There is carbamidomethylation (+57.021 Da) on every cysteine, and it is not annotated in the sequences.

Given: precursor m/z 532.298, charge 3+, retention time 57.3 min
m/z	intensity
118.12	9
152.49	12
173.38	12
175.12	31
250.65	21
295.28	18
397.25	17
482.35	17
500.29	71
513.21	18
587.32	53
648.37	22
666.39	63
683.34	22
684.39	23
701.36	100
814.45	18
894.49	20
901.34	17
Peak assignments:
y1	175.12
y4	500.29
y4++	250.65
y5	587.32
y6	701.36
y7	814.45
b7	684.39
y6-H2O	683.34
b7-H2O	666.39
internal-PSIV	397.25
Peptide: IPSIVSSPLNSPLDR
ID confidence: 0.90
Modifications: none | Elemental formula: C70H119N19O23 | Calculated mass: 1593.8726 Da | Cleavages seen: 6 of 14 | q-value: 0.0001 | Taxon: Homo sapiens | Order taken from the database: I1-S7, P12-D14

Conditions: Origin (species): Homo sapiens. Conditions of this sample: strain: HAP1; material: cells; genotype: ADO knockout, transfected with JUNB-FLAG plasmid; health: chronic myelogenous leukemia derived cell line; treatment: non-targeting control siRNA; dose: 25 nM siRNA; medium: IMDM; extract: JUNB-FLAG immunoprecipitation (Flag-Trap), Arg-C digest. Spectra were acquired by HCD fragmentation; the instrument was Orbitrap Eclipse.